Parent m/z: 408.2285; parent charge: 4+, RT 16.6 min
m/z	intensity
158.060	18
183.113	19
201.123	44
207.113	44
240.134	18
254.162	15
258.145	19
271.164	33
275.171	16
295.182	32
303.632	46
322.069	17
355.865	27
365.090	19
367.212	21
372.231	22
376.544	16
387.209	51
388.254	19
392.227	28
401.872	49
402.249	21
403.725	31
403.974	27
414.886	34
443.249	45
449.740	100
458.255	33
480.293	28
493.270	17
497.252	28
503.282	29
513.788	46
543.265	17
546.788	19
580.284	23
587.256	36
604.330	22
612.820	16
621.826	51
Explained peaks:
449.740 b7 2+
621.826 b10 2+
513.788 b8 2+
414.886 b10 3+
271.164 b4 2+
403.725 precursor-H2O 4+
503.282 y4
392.227 b6 2+
403.974 precursor-NH3 4+
604.330 y5
258.145 y2-NH3
388.254 y3
275.171 y2
376.544 b9 3+
612.820 b10-H2O 2+
Possible identities:
#1 RIRDLEDKTDIQK (confidence 99%)
Mods: none | Formula: C68H120N22O24 | Precursor mass error: +0.2 ppm | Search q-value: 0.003 | Protein: Janus kinase and microtubule-interacting protein 2 (JAKMIP2, Q96AA8) | Species: Homo sapiens | Precursor neutral mass: 1628.885 Da

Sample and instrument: Species: Homo sapiens. Sample conditions: strain: LP-1; material: cell line MHC class I immunopeptides; extract: 20% acetonitrile C18 elution. Digestion enzyme: none used. Acquired on Q Exactive with HCD.